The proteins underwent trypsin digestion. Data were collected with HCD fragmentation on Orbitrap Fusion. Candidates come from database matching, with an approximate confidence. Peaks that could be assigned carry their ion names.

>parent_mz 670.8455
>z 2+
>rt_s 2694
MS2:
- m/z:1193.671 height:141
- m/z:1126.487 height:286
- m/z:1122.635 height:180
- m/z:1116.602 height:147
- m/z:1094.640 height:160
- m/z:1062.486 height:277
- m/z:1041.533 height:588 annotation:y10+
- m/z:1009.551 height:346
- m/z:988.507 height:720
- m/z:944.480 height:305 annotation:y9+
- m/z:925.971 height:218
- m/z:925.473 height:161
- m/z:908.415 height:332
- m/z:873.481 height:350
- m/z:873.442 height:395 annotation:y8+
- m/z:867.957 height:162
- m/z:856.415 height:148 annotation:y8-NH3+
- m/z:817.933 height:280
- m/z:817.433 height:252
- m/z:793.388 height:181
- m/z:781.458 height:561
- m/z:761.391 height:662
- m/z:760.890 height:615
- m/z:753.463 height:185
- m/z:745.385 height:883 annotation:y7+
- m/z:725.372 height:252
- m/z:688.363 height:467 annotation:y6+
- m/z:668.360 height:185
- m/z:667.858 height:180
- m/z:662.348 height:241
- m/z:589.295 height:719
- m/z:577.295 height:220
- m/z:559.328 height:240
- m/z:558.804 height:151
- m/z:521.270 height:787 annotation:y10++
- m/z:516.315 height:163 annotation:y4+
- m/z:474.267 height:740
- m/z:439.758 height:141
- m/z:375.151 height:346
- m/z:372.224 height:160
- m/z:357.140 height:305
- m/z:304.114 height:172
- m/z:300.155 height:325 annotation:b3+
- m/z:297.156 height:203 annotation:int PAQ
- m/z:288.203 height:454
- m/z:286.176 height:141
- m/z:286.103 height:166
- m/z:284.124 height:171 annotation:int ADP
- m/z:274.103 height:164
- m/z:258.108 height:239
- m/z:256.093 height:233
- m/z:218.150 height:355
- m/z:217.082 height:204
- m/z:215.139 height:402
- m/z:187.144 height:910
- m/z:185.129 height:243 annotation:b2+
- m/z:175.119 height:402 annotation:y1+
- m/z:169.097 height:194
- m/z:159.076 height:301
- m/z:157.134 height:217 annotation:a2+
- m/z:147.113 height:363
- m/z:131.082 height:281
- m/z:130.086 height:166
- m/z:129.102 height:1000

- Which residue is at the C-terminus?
  Arginine, R.

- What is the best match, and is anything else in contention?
  LADPAQGGDLLDR
Est. probability: 99%

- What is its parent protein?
  Flagellar biosynthesis protein FlhA (flhA, A0A2D3WJR1, Sulfurospirillum cavolei), residues 405 to 417; it is shared, with other genes numbering 1.